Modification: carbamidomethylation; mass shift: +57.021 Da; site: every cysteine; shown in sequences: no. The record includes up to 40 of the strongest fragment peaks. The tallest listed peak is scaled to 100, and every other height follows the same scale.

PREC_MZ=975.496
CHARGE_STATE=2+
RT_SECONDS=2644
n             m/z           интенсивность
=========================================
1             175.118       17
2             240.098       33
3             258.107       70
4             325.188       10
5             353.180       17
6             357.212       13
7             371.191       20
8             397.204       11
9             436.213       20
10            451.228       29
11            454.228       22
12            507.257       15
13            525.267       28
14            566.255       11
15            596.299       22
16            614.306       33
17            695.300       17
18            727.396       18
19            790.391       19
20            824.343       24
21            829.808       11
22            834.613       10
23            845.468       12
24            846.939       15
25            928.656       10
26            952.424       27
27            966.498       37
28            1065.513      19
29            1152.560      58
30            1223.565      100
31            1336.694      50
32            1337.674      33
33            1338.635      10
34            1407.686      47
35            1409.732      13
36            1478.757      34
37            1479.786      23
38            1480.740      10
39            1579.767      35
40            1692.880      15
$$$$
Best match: EQLTAAIASLKEEDFER, 99%
Modified residues: none | Theoretical neutral mass: 1948.9742 Da | Bonds covered: 14 of 16
Labelled peaks: {"175.118": "y1", "240.098": "b2-H2O", "258.107": "b2", "353.180": "b3-H2O", "357.212": "int LTAA", "371.191": "b3", "451.228": "y3", "454.228": "b4-H2O", "525.267": "b5-H2O", "566.255": "y4", "596.299": "b6-H2O", "614.306": "b6", "695.300": "y5", "727.396": "b7", "790.391": "y14²⁺", "824.343": "y6", "846.939": "y15²⁺", "952.424": "y7", "966.498": "prec-H2O²⁺", "1065.513": "y8", "1152.560": "y9", "1336.694": "y11", "1407.686": "y12", "1478.757": "y13", "1579.767": "y14", "1692.880": "y15"}

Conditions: The sample material stems from Bacillus subtilis. Sample details: strain: NCIB3610. Cleaved with trypsin. The instrument used was Q Exactive.